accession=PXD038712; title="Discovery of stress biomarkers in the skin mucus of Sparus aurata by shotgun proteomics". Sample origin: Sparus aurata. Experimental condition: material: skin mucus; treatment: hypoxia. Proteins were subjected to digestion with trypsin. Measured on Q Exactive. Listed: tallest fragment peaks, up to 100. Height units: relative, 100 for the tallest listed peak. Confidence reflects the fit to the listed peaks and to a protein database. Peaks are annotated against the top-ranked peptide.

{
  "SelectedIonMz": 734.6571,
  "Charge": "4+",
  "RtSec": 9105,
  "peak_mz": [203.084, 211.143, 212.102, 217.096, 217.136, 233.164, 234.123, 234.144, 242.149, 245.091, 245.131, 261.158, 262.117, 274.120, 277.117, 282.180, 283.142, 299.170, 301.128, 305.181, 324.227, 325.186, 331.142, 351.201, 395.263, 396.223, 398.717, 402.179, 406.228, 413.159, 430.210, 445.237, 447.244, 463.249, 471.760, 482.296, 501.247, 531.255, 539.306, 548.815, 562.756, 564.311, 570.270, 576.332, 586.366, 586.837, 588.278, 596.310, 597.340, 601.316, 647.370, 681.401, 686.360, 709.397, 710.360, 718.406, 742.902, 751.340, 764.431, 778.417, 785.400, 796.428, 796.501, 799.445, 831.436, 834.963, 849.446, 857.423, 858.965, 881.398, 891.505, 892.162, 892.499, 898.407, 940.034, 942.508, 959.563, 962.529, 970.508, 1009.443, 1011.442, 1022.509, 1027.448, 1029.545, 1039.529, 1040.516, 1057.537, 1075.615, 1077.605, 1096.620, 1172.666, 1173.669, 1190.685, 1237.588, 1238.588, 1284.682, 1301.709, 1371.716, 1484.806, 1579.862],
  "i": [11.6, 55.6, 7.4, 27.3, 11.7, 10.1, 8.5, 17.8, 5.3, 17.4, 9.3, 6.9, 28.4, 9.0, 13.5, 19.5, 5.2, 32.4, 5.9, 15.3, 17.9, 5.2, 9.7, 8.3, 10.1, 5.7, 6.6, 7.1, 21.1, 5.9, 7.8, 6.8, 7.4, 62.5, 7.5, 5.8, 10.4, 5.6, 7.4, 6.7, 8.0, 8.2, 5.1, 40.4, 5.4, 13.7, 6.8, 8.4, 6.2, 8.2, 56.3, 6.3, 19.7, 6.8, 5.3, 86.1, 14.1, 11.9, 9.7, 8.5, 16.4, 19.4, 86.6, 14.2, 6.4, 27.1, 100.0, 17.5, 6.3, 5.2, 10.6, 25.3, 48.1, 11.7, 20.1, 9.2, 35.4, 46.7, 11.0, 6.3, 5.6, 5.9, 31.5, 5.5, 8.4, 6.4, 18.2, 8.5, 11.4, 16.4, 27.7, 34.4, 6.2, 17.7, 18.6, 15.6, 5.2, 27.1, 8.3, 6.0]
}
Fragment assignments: {"234.123": "a2", "245.091": "b2-NH3", "262.117": "b2", "282.180": "int. PLA", "325.186": "int. NPI", "395.263": "int. PLAL", "413.159": "int. SGMH", "548.815": "y9++", "586.366": "y5", "596.310": "int. PIRDN", "686.360": "y12++", "709.397": "int. PIRDNI", "742.902": "y13++", "796.501": "y7", "799.445": "y14++", "834.963": "y15++", "857.423": "b7", "891.505": "y16++", "892.162": "y24+++", "892.499": "y24+++ isotope", "940.034": "y17++", "942.508": "a8", "959.563": "y8", "970.508": "b8", "1029.545": "a9", "1039.529": "b9-H2O", "1040.516": "b9-NH3", "1057.537": "b9", "1096.620": "y9", "1284.682": "y11", "1371.716": "y12", "1484.806": "y13", "1579.862": "y14-H2O"}
Best candidate: FNPIRDNISPLALISGMHYPLAQLVR
Confidence: 99%
Modified residues: none | Calculated mass: 2934.5902 Da | Matched intensity: 34% | Bond coverage: 14 of 25 | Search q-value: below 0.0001 | From protein: Vitellogenin domain-containing protein (apobb.1, A0A671W882) | Species: Sparus aurata
Likely interfering peptide: VAQMASYFEPLIMAAIGTASK, charge 3, m/z 733.71; its peaks: y2 234.144, b3 299.170, y3 305.181, y4 406.228, b4 430.210, y5 463.249, b5 501.247, y6 576.332, b6 588.278, y7 647.370, y8 718.406, b7 751.340, y9 849.446, b8 898.407, y10 962.529, b9 1027.448, y11 1075.615, y12 1172.666, b11 1237.588, y13 1301.709